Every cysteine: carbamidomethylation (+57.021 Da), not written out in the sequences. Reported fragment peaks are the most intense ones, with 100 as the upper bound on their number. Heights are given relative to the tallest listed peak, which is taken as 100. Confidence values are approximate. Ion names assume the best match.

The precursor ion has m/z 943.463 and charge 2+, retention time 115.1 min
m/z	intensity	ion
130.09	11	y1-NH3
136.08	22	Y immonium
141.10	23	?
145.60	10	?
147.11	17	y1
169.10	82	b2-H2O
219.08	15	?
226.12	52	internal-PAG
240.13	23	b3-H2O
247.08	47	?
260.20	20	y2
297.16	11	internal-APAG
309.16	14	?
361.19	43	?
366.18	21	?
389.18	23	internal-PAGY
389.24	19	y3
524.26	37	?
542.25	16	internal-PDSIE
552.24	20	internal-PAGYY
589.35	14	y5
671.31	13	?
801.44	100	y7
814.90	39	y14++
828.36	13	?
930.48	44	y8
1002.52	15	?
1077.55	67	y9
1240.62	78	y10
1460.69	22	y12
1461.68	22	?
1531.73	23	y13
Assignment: VSAPAGYYFEPDSIEIK (almost certain)
Mods: none; Share of listed intensity explained: 72%; Bond coverage: 11 of 16; Protein: Nicotinic receptor-associated protein 4 (nra-4, H2KYE0); Taxon: Caenorhabditis elegans; Measured neutral mass: 1884.911 Da

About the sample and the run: Species: Caenorhabditis elegans. Proteins were cut into peptides with trypsin. The measurements used Q Exactive HF as the mass spectrometer and HCD for fragmentation.